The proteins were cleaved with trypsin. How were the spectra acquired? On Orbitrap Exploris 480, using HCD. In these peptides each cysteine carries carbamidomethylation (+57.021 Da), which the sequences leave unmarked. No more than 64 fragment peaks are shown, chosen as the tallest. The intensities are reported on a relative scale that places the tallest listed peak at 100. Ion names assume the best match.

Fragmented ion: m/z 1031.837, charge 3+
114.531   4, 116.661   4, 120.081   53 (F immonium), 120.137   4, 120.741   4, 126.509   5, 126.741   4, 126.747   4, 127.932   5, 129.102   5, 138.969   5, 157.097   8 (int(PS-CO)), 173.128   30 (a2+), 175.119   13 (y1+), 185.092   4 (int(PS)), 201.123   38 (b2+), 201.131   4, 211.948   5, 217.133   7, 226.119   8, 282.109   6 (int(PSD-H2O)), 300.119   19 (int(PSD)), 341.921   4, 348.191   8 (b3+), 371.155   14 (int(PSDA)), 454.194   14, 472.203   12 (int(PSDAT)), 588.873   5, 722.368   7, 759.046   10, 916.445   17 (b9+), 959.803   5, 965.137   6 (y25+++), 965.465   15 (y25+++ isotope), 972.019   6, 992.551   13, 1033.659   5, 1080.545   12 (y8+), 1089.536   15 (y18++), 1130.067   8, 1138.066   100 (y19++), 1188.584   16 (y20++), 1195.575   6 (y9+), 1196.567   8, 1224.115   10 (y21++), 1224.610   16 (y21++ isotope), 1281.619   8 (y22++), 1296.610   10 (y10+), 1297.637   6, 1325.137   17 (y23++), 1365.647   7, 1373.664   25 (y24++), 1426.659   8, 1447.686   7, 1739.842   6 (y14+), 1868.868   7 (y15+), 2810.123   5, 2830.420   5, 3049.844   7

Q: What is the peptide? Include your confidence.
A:
1. SIFPSDATPPLVEADKETDESNYLLWR, probability 0.99